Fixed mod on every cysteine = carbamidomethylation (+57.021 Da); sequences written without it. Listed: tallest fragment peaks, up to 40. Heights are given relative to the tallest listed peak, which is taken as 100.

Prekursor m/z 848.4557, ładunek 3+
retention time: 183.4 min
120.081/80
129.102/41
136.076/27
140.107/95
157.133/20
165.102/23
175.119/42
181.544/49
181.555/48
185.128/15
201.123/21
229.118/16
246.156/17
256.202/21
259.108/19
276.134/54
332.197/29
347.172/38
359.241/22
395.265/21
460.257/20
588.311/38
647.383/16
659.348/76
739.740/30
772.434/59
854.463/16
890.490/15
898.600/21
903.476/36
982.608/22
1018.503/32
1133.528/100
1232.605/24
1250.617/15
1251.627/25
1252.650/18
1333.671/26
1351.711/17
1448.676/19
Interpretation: FQALKPK[Propionyl]LLDTVDDMLANDIAR
ID confidence: 55%
Alternative assignments: FQALK[Propionyl]PKLLDTVDDMLANDIAR, 35%
Protein: EH domain-containing protein 1 (EHD1, Q9H4M9)
Ions assigned, assuming the first: y1+ (175.119), y2+ (246.156), y3+ (359.241), y5+ (588.311), y6+ (659.348), y7+ (772.434), y8+ (903.476), y9+ (1018.503), y10+ (1133.528), y11+ (1232.605), y13+ (1448.676), b2+ (276.134), b3+ (347.172), b4+ (460.257), b8+ (982.608), b2-NH3+ (259.108), b11-H2O++ (647.383), internal AL-CO (157.133), internal AL (185.128), internal TV (201.123), internal LD (229.118), internal PK[Propionyl]L (395.265), immonium F (120.081)

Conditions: Organisms in this study: Escherichia coli and Homo sapiens. Recorded for this sample: strain: A549; material: cells; treatment: 4% formaldehyde fixation; dose: 1 mM labeling reagent; time: 30 min labeling; medium: Ham's F-12K with 10% FBS. Protease for the digest: trypsin. Measured on Orbitrap Eclipse (HCD).